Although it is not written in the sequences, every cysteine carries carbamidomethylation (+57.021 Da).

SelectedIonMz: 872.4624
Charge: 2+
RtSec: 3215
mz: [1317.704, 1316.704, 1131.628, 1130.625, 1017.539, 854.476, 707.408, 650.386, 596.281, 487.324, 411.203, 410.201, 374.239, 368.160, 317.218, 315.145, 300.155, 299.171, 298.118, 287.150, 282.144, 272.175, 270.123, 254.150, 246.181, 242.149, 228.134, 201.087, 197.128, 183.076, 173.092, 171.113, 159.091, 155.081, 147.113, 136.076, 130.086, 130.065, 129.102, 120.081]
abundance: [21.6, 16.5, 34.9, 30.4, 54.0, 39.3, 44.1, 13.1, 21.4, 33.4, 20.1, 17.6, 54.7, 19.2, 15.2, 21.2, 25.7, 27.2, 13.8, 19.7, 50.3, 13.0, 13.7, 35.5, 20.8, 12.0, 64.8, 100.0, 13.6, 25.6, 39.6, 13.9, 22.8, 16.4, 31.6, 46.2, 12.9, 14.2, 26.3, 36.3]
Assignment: EAVQWLYFGYLGAVK (very high)
PTMs: none | Elemental formula: C86H122N18O21 | Calculated mass: 1742.9032 Da | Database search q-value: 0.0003 | Precursor neutral mass: 1742.910 Da
Labelled peaks: 201.087 is b2, 228.134 is VQ internal, 374.239 is y4, 1017.539 is y9, 282.144 is b3-H2O, 136.076 is immonium Y, 707.408 is y7, 173.092 is a2, 854.476 is y8, 120.081 is immonium F, 1131.628 is y10 isotope, 487.324 is y5, 147.113 is y1, 1130.625 is y10, 299.171 is AVQ internal, 129.102 is y1-H2O, 300.155 is b3, 183.076 is b2-H2O, 159.091 is immonium W, 1317.704 is y11 isotope, 596.281 is b5-H2O, 315.145 is QW internal, 246.181 is y2, 287.150 is QW-CO internal, 368.160 is YFG internal, 410.201 is b4-H2O, 1316.704 is y11, 317.218 is y3, 171.113 is AV internal, 650.386 is y6, 130.086 is y1-NH3, 242.149 is LGA internal

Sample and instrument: Proteins were subjected to digestion with trypsin. Run on Q Exactive, fragmented with HCD.